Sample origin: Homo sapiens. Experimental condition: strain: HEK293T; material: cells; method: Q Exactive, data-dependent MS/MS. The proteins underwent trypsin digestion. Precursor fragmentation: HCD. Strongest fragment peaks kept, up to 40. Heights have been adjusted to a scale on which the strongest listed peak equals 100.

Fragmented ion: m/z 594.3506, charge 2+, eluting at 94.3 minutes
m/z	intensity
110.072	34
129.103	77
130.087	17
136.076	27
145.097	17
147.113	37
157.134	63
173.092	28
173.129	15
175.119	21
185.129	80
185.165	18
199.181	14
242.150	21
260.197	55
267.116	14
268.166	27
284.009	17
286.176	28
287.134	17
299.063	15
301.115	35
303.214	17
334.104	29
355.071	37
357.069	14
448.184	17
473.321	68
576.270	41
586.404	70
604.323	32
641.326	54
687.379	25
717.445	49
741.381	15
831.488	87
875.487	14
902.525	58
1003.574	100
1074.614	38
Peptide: IATANMLGIRK, probability 99%
Modifications: none; Calculated monoisotopic mass: 1186.6856 Da; Matched intensity: 61%; Bonds covered: 9 of 10; From protein: Large ribosomal subunit protein uL16m (MRPL16, Q9NX20); Taxon: Homo sapiens; Order not shown by the fragments: G8-I9
Peak identities:
y(9) 1003.57
y(7) 831.49
b(2) 185.13
y(1)-H2O 129.10
y(5) 586.40
y(4) 473.32
a(2) 157.13
y(8) 902.53
y(6) 717.45
y(10) 1074.61
y(1) 147.11
b(3) 286.18
AT internal 173.09
b(3)-H2O 268.17
AT-CO internal 145.10
y(1)-NH3 130.09
y(2) 303.21
TAN internal 287.13